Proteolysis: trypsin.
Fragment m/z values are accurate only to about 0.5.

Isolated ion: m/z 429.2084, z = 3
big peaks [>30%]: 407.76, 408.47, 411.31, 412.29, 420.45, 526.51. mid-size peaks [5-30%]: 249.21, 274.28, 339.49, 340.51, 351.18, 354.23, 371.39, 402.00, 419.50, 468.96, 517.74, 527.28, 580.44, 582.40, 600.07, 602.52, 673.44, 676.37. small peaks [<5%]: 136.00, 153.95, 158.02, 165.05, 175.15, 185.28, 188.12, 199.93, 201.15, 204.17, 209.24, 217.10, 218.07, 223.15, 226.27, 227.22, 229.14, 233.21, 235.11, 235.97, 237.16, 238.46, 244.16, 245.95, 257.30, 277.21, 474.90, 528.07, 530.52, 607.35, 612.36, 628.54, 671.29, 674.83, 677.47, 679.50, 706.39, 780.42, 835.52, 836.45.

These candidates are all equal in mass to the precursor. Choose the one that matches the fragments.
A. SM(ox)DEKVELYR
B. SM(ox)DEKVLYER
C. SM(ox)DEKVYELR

The answer is A, SM(ox)DEKVELYR.

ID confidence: high, 99%
Peak labels:
y1 175.15
y4 580.44
y5 679.50
y7++ 468.96
y8++ 526.51
y8+++ 351.18
y9++ 600.07
b2 235.11
b5 607.35
b6 706.39
b8++ 474.90
imm Y 136.00